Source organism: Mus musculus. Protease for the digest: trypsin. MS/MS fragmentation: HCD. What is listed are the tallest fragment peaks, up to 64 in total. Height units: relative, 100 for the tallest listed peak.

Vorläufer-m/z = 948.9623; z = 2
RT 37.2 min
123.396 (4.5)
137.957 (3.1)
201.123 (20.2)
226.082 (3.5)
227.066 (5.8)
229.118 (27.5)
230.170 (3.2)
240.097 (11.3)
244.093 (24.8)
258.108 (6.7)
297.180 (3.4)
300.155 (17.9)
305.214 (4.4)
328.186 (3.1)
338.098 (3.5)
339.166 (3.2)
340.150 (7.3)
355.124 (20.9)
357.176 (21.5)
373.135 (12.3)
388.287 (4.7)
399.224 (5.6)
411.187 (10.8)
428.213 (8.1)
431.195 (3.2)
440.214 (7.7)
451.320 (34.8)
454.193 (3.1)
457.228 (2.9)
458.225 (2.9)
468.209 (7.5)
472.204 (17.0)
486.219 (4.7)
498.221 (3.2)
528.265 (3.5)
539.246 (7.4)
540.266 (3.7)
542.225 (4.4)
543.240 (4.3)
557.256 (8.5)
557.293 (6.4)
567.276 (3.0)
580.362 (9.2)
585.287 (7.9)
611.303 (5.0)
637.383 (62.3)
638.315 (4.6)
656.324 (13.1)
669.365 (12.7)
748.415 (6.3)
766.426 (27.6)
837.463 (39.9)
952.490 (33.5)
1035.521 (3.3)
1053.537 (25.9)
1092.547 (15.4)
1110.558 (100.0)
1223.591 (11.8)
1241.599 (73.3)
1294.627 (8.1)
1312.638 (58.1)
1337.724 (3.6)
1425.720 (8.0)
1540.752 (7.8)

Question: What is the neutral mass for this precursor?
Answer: 1895.910 Da, which is the difference m/z − 1.00728 multiplied by 2.

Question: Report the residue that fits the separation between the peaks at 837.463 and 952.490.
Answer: The observed gap, 115.027, agrees with the residue mass of aspartate (D), 115.027.

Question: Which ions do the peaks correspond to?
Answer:
y1 +K[TMTpro]	451.320
y2 +E	580.362
y3 +G	637.383
y4 +E	766.426
y5 +A	837.463
y6 +D	952.490
y7 +T	1053.537
y8 +G	1110.558
y9 +M	1241.599
y10 +A	1312.638
y11 +L	1425.720
y12 +D	1540.752
b2 +VE	229.118
b3 +Q	357.176
b4 +D	472.204
b5 +L	585.287
b6 +A	656.324
y4-H2O	748.415
y7-H2O	1035.521
y8-H2O	1092.547
y9-H2O	1223.591
y10-H2O	1294.627
b3-H2O	339.166
b3-NH3	340.150
b4-H2O	454.193
b5-H2O	567.276
b6-H2O	638.315
a2	201.123
a5	557.293
EQ-H2O internal	240.097
QD internal	244.093
EQ internal	258.108
DLA internal	300.155
EQD-H2O internal	355.124
EQD internal	373.135
QDLA internal	428.213
DLAM internal	431.195
EQDL internal	486.219
tag ion	305.214

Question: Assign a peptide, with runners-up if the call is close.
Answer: VEQDLAMGTDAEGEK[TMTpro]
P(correct): 99%

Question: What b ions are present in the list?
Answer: b2, b3, b4, b5 and b6.

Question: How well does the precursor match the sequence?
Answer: That is an error of -0.4 ppm, since the calculated m/z is 948.9626.

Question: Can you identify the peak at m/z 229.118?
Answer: Assignment for m/z 229.118: b2, i.e. the first 2 residues (VE), charge 1+.

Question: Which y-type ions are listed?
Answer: y1, y2, y3, y4, y5, y6, y7, y8, y9, y10, y11 and y12.